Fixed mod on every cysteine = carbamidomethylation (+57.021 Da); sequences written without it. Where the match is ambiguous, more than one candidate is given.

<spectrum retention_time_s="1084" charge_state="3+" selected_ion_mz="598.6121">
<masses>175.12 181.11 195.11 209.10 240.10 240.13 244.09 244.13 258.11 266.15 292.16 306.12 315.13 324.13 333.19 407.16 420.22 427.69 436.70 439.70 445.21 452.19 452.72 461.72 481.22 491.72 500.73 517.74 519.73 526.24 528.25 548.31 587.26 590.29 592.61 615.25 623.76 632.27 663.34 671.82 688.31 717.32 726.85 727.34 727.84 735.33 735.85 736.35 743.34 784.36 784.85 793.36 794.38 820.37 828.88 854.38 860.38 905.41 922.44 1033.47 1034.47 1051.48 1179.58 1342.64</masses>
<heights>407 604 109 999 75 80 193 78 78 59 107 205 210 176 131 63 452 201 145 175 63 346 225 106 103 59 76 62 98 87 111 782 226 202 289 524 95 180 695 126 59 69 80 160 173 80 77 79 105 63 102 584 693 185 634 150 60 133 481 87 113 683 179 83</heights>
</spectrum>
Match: HADQYKEQMDKSSAR, near certain, 99%
Elemental formula: C73H116N24O27S; Calculated mass: 1792.8162 Da; Error: -1.0 ppm; Explained intensity: 91%; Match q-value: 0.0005; Residues whose order the peaks leave open: S13-A14
Fragment assignments: 175.12 y1, 333.19 y3, 420.22 y4, 548.31 y5, 663.34 y6, 794.38 y7, 922.44 y8, 461.72 y8^2, 1051.48 y9, 526.24 y9^2, 1179.58 y10, 590.29 y10^2, 1342.64 y11, 671.82 y11^2, 735.85 y12^2, 793.36 y13^2, 828.88 y14^2, 209.10 b2, 324.13 b3, 452.19 b4, 615.25 b5, 743.34 b6, 436.70 b7^2, 500.73 b8^2, 623.76 b10^2, 266.15 y5-NH3^2, 905.41 y8-NH3, 452.72 y8-H2O^2, 1033.47 y9-H2O, 726.85 y12-H2O^2, 727.34 y12-NH3^2, 784.36 y13-H2O^2, 784.85 y13-NH3^2, 820.37 y14-NH3^2, 306.12 b3-H2O, 854.38 b7-H2O, 427.69 b7-H2O^2, 491.72 b8-H2O^2, 181.11 a2, 587.26 a5, 592.61 precursor-H2O^3, 240.10 int(EQ-H2O), 244.09 int(DQ), 244.13 int(DK), 258.11 int(EQ), 292.16 int(YK), 315.13 int(ADQ), 407.16 int(DQY), 727.84 y12-NH3^2 iso1, 736.35 y12^2 iso1, 1034.47 y9-H2O iso1

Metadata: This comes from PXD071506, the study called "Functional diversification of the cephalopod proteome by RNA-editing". The study covers Homo sapiens and Doryteuthis pealeii. The proteins were cleaved with trypsin. Acquisition: HCD on Orbitrap Exploris 480.